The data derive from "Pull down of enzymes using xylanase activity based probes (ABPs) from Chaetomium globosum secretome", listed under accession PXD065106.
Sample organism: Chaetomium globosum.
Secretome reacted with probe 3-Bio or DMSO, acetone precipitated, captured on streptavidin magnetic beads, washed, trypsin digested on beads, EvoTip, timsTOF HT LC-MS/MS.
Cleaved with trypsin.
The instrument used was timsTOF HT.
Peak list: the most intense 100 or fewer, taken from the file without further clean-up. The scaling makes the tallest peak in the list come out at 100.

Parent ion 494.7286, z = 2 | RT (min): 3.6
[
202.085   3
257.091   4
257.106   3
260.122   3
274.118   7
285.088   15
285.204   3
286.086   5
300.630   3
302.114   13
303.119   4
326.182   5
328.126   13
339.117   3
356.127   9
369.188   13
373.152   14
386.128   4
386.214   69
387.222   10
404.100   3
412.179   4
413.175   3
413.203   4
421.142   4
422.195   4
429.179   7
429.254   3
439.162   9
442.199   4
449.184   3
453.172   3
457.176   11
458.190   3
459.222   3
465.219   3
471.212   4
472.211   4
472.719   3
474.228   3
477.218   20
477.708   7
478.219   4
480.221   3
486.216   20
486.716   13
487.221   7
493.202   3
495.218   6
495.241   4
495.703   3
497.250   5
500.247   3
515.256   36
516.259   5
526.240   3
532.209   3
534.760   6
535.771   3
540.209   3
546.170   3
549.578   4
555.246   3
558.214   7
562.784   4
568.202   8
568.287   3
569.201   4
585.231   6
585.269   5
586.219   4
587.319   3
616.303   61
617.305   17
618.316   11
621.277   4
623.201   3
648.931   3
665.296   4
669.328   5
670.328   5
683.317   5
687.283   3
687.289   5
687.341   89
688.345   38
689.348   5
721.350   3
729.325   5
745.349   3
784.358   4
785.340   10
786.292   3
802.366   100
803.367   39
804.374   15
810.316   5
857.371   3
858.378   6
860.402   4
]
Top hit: WDATEPNR (0.99)
Calculated monoisotopic mass: 987.4410 Da; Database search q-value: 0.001; Source protein: Beta-xylanase (CHGG_10969, Q2GM35); Organism: Chaetomium globosum; Observed mass: 987.443 Da; Stretches of unproven order: P6-R8
Peak annotations:
ion	m/z
a2	274.118
b2	302.114
b2 iso1	303.119
y3-NH3	369.188
b3	373.152
y3	386.214
precursor-NH3++	486.216
precursor-NH3++ iso1	486.716
precursor-NH3++ iso2	487.221
y4-H2O	497.250
y4	515.256
y4 iso1	516.259
b5-H2O	585.231
y5	616.303
y5 iso1	617.305
y6-H2O	669.328
y6	687.341
y6 iso1	688.345
y6 iso2	689.348
y7-H2O	784.358
y7-NH3	785.340
y7	802.366
y7 iso1	803.367
y7 iso2	804.374